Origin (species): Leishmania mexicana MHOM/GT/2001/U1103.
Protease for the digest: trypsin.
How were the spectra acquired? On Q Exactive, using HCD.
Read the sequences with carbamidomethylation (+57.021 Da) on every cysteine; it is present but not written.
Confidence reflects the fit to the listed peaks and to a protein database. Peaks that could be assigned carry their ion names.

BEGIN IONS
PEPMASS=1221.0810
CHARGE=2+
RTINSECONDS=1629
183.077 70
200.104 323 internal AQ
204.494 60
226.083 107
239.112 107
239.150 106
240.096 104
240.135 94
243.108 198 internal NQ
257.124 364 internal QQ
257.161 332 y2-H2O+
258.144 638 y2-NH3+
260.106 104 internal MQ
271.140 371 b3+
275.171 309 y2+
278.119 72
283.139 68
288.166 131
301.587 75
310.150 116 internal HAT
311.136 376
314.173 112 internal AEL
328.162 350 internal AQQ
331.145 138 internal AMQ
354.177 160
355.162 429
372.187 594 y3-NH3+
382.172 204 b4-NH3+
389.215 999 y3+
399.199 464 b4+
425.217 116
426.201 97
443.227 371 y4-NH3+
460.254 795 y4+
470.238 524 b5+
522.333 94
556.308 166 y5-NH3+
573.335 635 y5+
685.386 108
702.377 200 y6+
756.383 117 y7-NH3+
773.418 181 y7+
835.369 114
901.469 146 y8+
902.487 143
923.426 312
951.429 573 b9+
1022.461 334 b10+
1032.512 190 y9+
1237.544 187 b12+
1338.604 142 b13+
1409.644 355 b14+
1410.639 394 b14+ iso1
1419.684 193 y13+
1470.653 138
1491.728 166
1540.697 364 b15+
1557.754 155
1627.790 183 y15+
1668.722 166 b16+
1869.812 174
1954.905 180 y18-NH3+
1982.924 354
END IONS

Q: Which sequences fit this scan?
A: AAQQAQTDHATNTAMQAELANQK
Conf.: confident, 99%

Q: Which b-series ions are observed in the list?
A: b3, b4, b5, b9, b10, b12, b13, b14, b15 and b16.

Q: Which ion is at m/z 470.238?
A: That peak, m/z 470.238, is b5+: the first 5 residues (AAQQA), charge 1+.

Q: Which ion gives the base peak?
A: The annotation at m/z 389.215 is y3+, which stands for the last 3 residues (NQK), charge 1+.